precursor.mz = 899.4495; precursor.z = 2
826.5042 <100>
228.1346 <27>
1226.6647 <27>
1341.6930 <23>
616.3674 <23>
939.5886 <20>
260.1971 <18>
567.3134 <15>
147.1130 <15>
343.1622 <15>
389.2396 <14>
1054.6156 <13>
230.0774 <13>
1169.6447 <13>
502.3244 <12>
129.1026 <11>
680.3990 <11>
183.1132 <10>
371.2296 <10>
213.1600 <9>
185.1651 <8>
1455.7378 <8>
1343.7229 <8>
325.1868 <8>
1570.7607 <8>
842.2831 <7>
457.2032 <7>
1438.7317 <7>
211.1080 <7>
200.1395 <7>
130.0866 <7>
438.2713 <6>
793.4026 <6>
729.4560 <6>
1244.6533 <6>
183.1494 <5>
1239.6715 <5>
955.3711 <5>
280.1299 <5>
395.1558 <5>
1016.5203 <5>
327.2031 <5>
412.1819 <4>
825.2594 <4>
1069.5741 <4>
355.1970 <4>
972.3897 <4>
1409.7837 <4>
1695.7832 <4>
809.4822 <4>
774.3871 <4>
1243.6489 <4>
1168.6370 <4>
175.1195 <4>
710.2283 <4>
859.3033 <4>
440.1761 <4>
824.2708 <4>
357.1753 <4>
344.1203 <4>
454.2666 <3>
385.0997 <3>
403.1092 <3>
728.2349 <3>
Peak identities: y1 (147.11), y2 (260.20), y3 (389.24), y4 (502.32), y5 (616.37), y6 (729.46), y7 (826.50), y8 (939.59), y9 (1054.62), y10 (1169.64), y11 (1226.66), y12 (1341.69), y13 (1455.74), y14 (1570.76), b2 (228.13), b3 (343.16), b4 (457.20), b8 (859.30), b9 (972.39), y1-H2O (129.10), y1-NH3 (130.09), y3-H2O (371.23), y7-NH3 (809.48), b2-NH3 (211.11), b4-NH3 (440.18), b8-NH3 (842.28), b9-NH3 (955.37), a2 (200.14), int. ND (230.08), int. PIN (325.19), int. NDN (344.12), int. NLE (357.18), int. N(+0.98)GDD (403.11), int. LPIN (438.27), int. PINLE (567.31), int. PINLEI (680.40)
Proposed peptide: LNDNN(+0.98)GDDLPINLEIK - 99%
Theoretical neutral mass: 1796.8792 Da | Mass error: +2.9 ppm | Intensity explained: 77% | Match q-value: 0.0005 | Precursor neutral mass: 1796.884 Da

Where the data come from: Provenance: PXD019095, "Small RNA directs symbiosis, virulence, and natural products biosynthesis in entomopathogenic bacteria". Taxon: Photorhabdus laumondii. The protease here was trypsin. The mass spectrometer used for acquisition was Q Exactive.